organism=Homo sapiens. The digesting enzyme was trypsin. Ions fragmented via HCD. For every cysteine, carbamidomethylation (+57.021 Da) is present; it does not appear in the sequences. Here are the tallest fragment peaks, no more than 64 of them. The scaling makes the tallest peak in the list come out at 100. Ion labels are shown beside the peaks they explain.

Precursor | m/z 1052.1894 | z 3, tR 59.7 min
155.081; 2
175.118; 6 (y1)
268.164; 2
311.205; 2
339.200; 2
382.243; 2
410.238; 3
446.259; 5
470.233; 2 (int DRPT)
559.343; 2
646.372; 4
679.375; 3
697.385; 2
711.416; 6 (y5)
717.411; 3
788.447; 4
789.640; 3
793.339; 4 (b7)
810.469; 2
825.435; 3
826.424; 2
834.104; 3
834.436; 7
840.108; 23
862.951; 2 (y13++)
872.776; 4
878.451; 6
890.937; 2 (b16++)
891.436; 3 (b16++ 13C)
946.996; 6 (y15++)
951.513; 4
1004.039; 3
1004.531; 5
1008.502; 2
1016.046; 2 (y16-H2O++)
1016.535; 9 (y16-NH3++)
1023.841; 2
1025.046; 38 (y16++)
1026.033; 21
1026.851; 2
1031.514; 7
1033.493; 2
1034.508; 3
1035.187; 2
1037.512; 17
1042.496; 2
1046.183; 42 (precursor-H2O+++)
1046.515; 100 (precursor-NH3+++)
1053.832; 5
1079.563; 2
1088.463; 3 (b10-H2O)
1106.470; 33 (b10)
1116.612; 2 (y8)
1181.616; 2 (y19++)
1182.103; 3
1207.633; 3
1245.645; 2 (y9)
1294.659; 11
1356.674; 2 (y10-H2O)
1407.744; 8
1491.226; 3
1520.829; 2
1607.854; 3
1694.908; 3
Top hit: SFGTEDRPTDRPAPPREEIYEYIIFR, probability 90%
Modifications: none
Calculated mass: 3153.5520 Da
Bonds covered: 9 of 25
Organism: Homo sapiens
Residues whose order the peaks leave open: S1-R7, P8-D10, P12-A13, P14-R16, I19-E21, Y22-F25